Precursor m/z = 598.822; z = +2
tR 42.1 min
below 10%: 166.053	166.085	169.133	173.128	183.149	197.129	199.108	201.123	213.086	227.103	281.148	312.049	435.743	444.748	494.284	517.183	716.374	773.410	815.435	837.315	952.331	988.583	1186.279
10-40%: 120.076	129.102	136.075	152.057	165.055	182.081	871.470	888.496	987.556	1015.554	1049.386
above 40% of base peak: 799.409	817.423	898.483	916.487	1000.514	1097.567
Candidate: VPEGRIYTVY [near certain, 99%]
Calculated monoisotopic mass: 1195.6237 Da | Explained intensity: 63% | Backbone bonds with an ion: 6 of 9 | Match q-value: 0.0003 | From protein: tRNA (32-2'-O)-methyltransferase regulator THADA (THADA, Q6YHU6) | Protein positions: 768-777 | Protein's organism: Homo sapiens | Order taken from the database: G4-Y7
Fragment assignments: 136.075 (Imm-Y) | 169.133 (a2) | 173.128 (TV-CO internal) | 182.081 (y1) | 197.129 (b2) | 199.108 (PE-CO internal) | 201.123 (TV internal) | 227.103 (PE internal) | 281.148 (y2) | 716.374 (PEGRIY internal) | 815.435 (b7) | 871.470 (y7) | 888.496 (a8) | 898.483 (b8-H2O) | 916.487 (b8) | 987.556 (a9) | 1000.514 (y8) | 1015.554 (b9) | 1097.567 (y9)

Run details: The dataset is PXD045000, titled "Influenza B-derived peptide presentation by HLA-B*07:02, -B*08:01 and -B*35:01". This sample is of Homo sapiens origin. No enzymatic digestion preceded the measurement of these peptides. Run on Q Exactive.